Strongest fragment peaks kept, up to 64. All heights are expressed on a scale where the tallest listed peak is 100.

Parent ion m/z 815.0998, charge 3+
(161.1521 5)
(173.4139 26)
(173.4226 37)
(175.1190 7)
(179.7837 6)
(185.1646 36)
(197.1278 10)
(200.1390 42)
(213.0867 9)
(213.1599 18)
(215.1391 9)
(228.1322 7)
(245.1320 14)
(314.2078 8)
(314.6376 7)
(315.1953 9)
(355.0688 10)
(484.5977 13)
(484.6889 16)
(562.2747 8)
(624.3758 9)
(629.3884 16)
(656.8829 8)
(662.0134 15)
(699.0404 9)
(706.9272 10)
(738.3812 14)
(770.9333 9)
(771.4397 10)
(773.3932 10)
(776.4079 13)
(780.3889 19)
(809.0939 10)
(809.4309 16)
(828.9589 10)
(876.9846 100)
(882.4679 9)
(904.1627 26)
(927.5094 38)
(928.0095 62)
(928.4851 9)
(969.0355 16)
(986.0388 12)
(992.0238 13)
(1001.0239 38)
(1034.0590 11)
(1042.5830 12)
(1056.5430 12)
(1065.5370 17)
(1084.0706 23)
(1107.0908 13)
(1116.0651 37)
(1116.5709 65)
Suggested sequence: VLTEM(+15.99)TPDEVIQTLLDAGLRGR - probable, 90%
Modified residues: oxidation on M5 | Elemental formula: C104H179N29O36S | Monoisotopic mass: 2442.2788 Da | Matched intensity: 56% | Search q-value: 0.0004 | Source protein: Respiratory-chain NADH dehydrogenase 51 Kd subunit (CLOSTASPAR_04869, C0D6H2) | Protein positions: 123-144 | Species: [Clostridium] asparagiforme | Precursor neutral mass: 2442.278 Da | Order not shown by the fragments: V1-L2, P7-D8, E9-V10, I11-D16, A17-G21
Peak labels: y_1 at 175.12, a_2 at 185.16, b_2 at 213.16, b_3 at 314.21, y_6 2+ at 315.20, y_6 at 629.39, y_12 2+ at 656.88, y_14 2+ at 770.93, y_14 2+ M+1 at 771.44, parent-H2O 3+ at 809.09, parent-NH3 3+ at 809.43, y_16 2+ at 876.98, y_17 2+ at 927.51, y_17 2+ M+1 at 928.01, y_18-H2O 2+ at 992.02, y_18 2+ at 1001.02, y_19-H2O 2+ at 1056.54, y_19 2+ at 1065.54, y_20-CH4SO 2+ at 1084.07, y_20 2+ at 1116.07, y_20 2+ M+1 at 1116.57

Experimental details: Sample conditions: material: cell lysate; treatment: vehicle (DMSO); time: 4 h. Digestion of the proteins employed trypsin. MS used: Orbitrap Fusion.